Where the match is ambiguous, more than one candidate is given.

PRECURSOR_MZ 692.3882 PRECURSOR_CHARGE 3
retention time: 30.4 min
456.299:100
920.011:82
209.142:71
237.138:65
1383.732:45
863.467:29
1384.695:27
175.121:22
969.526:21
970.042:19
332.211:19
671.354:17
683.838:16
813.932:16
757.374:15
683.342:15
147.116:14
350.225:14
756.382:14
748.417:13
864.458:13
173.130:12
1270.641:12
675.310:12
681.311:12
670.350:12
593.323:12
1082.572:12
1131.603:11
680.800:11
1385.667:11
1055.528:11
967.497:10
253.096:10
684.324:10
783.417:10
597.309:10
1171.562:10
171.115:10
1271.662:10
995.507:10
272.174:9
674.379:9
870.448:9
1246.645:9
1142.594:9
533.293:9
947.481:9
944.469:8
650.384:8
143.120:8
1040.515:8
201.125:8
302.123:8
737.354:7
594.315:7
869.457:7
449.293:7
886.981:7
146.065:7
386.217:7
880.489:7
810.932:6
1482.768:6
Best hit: HVIVMAATNRPNSIDPALR, very likely
Calculated mass: 2074.1106 Da | Error: +15.5 ppm | Matched intensity: 44% | Backbone bonds with an ion: 6 of 18 | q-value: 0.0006 | Precursor neutral mass: 2074.143 Da | Specificity: one end was not made by the enzyme | Order not fixed by the main ion series: H1-V2, A6-D15, P16-L18
Peak annotations: 173.130 internal SI-CO, 175.121 y1, 201.125 internal SI, 209.142 a2, 237.138 b2, 332.211 b3-H2O, 350.225 b3, 449.293 b4, 456.299 y4, 748.417 y14^2, 813.932 y15^2, 863.467 y16^2, 920.011 y17^2

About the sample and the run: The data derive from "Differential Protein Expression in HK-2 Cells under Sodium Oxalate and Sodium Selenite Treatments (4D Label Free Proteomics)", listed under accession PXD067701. The sample analysed here came from Homo sapiens. Experimental condition: strain: HK-2; material: cells. Proteins were cut into peptides with trypsin. Instrument used: Q Exactive. Fragmentation used: HCD.